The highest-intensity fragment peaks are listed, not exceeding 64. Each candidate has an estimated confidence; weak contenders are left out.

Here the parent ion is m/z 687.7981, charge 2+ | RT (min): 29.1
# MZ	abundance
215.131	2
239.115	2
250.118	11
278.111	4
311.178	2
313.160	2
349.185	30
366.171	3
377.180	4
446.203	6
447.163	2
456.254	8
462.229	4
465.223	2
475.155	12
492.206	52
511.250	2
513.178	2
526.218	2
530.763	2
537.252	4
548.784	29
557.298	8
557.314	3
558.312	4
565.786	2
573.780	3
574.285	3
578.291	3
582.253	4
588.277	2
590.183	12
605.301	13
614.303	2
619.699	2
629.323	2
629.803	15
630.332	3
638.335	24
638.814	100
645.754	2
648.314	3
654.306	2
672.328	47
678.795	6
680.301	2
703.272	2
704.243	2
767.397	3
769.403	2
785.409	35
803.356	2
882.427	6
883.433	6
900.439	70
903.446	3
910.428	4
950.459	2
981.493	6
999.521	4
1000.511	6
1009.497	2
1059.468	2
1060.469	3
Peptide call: (pyro)-QS(ph)PVDIDTHTAK [secure]
PTMs: cyclisation to pyroglutamate on the N-terminus and phosphorylation on S2
Molecular formula: C55H88N15O24P
Monoisotopic mass: 1373.5864 Da
Precursor error: -3.5 ppm
Explained intensity: 71%
Bonds covered: 7 of 11
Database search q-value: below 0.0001
Protein: Carbonic anhydrase 2 (CA2, P00918)
Position in protein: 28-39
Protein's organism: Homo sapiens
Stretches of unproven order: Q1-S2, H9-K12
Ion assignments: 239.115 = int(TH) | 278.111 = b3-H3PO4 | 377.180 = b4-H3PO4 | 447.163 = a4 | 456.254 = y4 | 475.155 = b4 | 492.206 = b5-H3PO4 | 548.784 = y10++ | 557.298 = y5 | 590.183 = b5 | 605.301 = b6-H3PO4 | 638.814 = precursor-H3PO4++ | 672.328 = y6 | 678.795 = precursor-H2O++ | 703.272 = b6 | 767.397 = y7-H2O | 785.409 = y7 | 882.427 = y8-H2O | 883.433 = y8-H2O isotope | 900.439 = y8 | 981.493 = y9-H2O | 999.521 = y9 | 1059.468 = b10-H3PO4

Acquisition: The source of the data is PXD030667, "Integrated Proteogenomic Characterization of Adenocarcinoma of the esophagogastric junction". Species sampled: Homo sapiens. Cleavage enzyme: trypsin. Measurements were performed with autoflex as the instrument.